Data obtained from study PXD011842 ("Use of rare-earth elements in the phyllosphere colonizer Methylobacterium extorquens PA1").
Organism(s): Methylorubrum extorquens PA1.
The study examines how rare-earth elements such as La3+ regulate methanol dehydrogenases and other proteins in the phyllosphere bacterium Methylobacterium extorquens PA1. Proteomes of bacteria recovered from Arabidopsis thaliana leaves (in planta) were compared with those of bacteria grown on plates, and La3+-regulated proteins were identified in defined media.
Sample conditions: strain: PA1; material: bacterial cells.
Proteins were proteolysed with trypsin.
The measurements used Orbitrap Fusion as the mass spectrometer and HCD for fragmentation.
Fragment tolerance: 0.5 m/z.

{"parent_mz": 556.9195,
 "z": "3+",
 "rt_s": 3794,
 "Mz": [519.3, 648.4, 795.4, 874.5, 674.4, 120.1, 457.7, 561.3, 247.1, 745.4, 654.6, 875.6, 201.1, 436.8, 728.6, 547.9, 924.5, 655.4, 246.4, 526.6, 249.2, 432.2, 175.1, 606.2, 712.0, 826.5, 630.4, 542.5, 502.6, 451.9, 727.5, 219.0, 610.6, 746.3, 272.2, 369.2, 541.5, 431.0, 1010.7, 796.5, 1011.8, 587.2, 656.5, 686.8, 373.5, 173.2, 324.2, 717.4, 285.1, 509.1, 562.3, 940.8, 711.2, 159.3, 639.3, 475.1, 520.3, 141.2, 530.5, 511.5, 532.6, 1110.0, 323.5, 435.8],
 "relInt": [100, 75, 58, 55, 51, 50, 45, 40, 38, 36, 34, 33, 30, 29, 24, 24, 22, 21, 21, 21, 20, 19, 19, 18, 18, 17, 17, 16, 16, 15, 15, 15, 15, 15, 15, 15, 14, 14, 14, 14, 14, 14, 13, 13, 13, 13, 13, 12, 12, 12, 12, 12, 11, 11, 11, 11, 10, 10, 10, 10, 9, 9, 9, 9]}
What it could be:
1. ERC[Carbamidomethyl]DLAEFESWAR, confident
Formula: C71H105N21O24S | Theoretical neutral mass: 1667.7362 Da | Precursor mass error: +0.3 ppm | Explained intensity: 46% | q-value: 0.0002 | Observed mass: 1667.737 Da | Residues whose order the peaks leave open: E1-D4, W11-A12
Fragment assignments: 175.1 -> y1, 432.2 -> y3, 519.3 -> y4, 648.4 -> y5, 795.4 -> y6, 924.5 -> y7, 561.3 -> b4, 674.4 -> b5, 745.4 -> b6, 373.5 -> b6^2, 874.5 -> b7, 511.5 -> b8^2, 120.1 -> immonium F, 159.3 -> immonium W, 520.3 -> y4 13C, 562.3 -> b4 13C, 746.3 -> b6 13C, 796.5 -> y6 13C, 875.6 -> b7 13C